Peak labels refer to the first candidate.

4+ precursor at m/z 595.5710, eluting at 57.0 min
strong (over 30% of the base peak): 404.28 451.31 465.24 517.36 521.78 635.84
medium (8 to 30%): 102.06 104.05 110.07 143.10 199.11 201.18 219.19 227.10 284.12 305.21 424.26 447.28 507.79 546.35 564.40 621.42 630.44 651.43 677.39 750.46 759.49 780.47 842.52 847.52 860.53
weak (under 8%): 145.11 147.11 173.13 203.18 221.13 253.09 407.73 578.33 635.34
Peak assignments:
- 451.31: y1
- 564.40: y2
- 621.42: y3
- 750.46: y4
- 847.52: y5
- 424.26: y5^2
- 447.28: b2
- 546.35: b3
- 677.39: b4
- 407.73: b5^2
- 465.24: b6^2
- 521.78: b7^2
- 578.33: b8^2
- 635.84: b9^2
- 199.11: internal PE-28
- 227.10: internal PE
- 284.12: internal PEG
- 102.06: imm E
- 104.05: imm M
- 110.07: imm H
- 305.21: intact tag
Peptide call: [+304.2054]-AAVMHDILDMMPEGIK[+304.2054] - 99%
Modified residues: an iTRAQ 8-plex tag on the N-terminus and an iTRAQ 8-plex tag on K16; Elemental formula: C90[13C]14H175N25[15N]2O29S3; Error: -3.0 ppm; Explained intensity: 66%; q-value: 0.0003

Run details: The sample was digested using trypsin. Instrument | Q Exactive.